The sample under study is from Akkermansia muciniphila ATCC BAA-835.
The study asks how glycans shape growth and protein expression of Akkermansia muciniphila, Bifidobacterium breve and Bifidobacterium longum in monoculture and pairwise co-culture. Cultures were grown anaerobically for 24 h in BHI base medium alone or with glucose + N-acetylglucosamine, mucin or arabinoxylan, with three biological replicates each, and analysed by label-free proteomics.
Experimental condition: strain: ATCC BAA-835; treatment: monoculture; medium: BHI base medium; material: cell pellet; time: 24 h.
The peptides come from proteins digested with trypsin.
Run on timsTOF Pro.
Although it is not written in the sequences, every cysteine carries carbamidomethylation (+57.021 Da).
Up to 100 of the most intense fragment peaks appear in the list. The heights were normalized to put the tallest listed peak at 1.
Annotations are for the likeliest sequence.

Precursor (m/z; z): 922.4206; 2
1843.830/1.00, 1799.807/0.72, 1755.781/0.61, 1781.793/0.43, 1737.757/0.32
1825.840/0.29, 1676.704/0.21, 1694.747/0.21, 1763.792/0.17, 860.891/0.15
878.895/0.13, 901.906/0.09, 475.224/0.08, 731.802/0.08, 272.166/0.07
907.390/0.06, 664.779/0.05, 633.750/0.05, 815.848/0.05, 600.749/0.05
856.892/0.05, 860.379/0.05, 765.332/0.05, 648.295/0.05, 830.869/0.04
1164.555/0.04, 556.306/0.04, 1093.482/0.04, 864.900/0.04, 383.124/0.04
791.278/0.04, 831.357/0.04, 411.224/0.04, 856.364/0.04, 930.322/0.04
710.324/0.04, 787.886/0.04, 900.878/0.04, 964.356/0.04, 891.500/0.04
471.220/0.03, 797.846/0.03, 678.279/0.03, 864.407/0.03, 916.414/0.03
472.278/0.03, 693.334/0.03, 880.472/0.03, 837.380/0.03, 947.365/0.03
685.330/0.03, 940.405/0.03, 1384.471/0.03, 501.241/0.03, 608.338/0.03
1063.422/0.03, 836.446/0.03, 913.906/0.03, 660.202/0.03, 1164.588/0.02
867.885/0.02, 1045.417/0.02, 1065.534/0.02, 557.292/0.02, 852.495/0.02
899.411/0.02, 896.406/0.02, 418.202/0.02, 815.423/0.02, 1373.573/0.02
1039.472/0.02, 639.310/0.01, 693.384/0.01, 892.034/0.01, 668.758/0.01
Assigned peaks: 418.202 y3; 648.295 y5; 964.356 y7; 1063.422 y8; 600.749 y9²⁺; 837.380 y14²⁺; 272.166 b3; 472.278 b5; 880.472 b9; 501.241 y4-H2O; 1045.417 y8-H2O; 678.279 y11-NH3²⁺; 852.495 a9; 913.906 prec-NH3²⁺; 1843.830 prec
Likeliest peptide: GITISTAHVEYETENR and an aluminium ion in place of three protons (+23.958 Da), position not fixed by the fragments (toss-up)
Precursor neutral mass: 1842.827 Da